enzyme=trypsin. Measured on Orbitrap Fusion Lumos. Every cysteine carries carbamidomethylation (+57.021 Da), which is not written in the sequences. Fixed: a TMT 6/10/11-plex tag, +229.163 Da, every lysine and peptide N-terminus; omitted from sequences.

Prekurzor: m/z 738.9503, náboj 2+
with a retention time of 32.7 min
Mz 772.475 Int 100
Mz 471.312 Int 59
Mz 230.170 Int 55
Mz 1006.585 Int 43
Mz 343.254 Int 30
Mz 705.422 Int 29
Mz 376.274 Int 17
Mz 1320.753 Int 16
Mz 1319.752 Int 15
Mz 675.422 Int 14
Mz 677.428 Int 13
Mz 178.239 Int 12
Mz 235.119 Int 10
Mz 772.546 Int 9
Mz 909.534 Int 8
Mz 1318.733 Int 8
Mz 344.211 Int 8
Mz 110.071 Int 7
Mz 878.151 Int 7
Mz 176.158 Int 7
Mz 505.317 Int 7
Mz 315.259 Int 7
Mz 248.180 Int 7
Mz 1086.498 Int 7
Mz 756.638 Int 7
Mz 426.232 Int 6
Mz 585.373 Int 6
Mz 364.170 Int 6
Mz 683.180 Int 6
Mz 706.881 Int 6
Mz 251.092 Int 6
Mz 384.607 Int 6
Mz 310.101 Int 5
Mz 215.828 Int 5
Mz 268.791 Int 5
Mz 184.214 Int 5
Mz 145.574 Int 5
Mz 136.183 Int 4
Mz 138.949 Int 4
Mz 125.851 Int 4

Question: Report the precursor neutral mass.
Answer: 1475.886 Da, calculated as (m/z − 1.00728) × 2.

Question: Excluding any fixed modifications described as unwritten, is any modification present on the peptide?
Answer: Negative.

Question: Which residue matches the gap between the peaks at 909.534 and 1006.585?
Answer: Between the peaks lies a gap of 97.051, matching proline (P), for which the residue mass is 97.053.

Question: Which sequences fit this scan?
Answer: LQPHPGLEK, 99%

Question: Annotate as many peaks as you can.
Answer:
* 110.071 = H immonium
* 230.170 = tag ion
* 235.119 = PH internal
* 315.259 = a(1)
* 343.254 = b(1)
* 344.211 = b(4)-H2O^2
* 376.274 = y(1)
* 471.312 = b(2)
* 505.317 = y(2)
* 675.422 = y(4)
* 677.428 = a(4)
* 705.422 = b(4)
* 772.475 = y(5)
* 909.534 = y(6)
* 1006.585 = y(7)

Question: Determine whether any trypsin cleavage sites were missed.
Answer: No.